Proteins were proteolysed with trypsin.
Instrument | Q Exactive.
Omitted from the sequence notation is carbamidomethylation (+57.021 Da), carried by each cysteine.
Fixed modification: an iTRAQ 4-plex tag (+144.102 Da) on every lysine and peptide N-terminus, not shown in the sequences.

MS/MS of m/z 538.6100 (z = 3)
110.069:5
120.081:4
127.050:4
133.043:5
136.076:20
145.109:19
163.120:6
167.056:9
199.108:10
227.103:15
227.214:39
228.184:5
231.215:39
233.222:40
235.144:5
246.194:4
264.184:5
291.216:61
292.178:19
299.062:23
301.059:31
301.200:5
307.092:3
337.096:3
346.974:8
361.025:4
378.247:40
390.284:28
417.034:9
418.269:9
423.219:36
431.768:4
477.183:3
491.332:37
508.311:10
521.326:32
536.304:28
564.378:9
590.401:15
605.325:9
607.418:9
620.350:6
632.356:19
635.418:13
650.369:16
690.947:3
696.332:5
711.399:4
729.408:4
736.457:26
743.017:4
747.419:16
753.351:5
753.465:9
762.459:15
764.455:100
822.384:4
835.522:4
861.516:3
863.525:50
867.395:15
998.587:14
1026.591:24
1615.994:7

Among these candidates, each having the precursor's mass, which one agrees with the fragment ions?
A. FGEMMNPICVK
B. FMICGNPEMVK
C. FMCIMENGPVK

FMICGNPEMVK, labeled B. b and y ions matched to peaks: 3 for A, 11 for B and 5 for C.

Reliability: 0.99
Peak assignments: y1 291.216, y2 390.284, y3 521.326, y4 650.369, y5 747.419, b1 292.178, b2 423.219, b3 536.304, b4 696.332, b5 753.351, b6 867.395, y4-H2O 632.356, y5-H2O 729.408, a1 264.184, a3 508.311, immonium F 120.081, immonium C(cam) 133.043, intact tag 145.109
Probably mixed in: FKAEVYVLSK [z=3] - y2 378.247, y3 491.332, b2 564.378, y4 590.401, y5 753.465, b4 764.455, b5 863.525, b6 1026.591